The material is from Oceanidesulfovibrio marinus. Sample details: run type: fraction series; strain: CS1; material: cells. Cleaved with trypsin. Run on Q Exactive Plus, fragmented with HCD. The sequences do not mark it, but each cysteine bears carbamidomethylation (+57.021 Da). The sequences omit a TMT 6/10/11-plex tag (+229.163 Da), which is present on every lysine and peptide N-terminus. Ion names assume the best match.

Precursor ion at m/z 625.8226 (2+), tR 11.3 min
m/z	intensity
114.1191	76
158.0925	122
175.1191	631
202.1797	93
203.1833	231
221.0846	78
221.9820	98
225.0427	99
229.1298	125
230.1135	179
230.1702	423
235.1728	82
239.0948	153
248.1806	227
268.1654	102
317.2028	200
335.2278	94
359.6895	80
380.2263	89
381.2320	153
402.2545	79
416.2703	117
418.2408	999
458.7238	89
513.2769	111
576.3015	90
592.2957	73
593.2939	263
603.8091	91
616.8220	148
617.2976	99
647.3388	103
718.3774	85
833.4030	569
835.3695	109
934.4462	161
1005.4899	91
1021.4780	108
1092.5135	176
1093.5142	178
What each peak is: 158.0925 (y1-NH3) | 175.1191 (y1) | 229.1298 (y2-NH3) | 230.1702 (whole tag) | 317.2028 (b1) | 416.2703 (b2) | 418.2408 (y4) | 458.7238 (y9-H2O++) | 576.3015 (b3) | 616.8220 (parent-H2O++) | 647.3388 (b4) | 718.3774 (b5) | 833.4030 (b6) | 835.3695 (y8) | 934.4462 (b7) | 1005.4899 (b8)
Suggested sequence: SVCAADTAAR
Confidence: secure, 99%
Elemental formula: C47[13C]4H88N15[15N]O18S | Calculated monoisotopic mass: 1249.6288 Da | Precursor error: +1.5 ppm | Intensity explained: 57% | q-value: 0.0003 | Specificity: one end was not made by the enzyme | Order taken from the database: none